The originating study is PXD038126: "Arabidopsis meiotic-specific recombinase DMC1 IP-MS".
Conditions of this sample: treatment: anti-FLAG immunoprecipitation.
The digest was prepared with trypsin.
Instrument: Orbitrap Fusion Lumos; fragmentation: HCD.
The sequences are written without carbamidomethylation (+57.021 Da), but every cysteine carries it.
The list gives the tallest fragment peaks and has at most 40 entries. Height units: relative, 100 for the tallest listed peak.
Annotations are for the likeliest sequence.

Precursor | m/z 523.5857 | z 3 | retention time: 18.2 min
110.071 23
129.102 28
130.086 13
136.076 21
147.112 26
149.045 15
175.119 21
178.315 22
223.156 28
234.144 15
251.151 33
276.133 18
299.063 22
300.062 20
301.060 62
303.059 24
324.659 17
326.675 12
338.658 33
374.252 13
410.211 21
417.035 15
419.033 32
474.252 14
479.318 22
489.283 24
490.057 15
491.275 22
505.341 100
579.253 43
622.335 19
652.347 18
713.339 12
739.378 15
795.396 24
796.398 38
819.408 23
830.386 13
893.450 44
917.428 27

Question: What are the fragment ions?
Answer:
mz,ion
175.119,y1
374.252,y3
489.283,y4
652.347,y5
326.675,y5++
739.378,y6
796.398,y7
893.450,y8
579.253,b5
338.658,b6++
830.386,b8
917.428,b9
136.076,immonium Y

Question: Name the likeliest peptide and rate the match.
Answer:
1) GSDRYPPGSYDKAR | firm

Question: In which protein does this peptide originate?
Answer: Glycine-rich RNA-binding protein RZ1C (RZ1C, Q8RWN5), residues 234 to 247 (shared; other genes: 2).

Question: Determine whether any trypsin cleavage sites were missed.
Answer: Yes, 2; the enzyme did not cut after R4 and K12.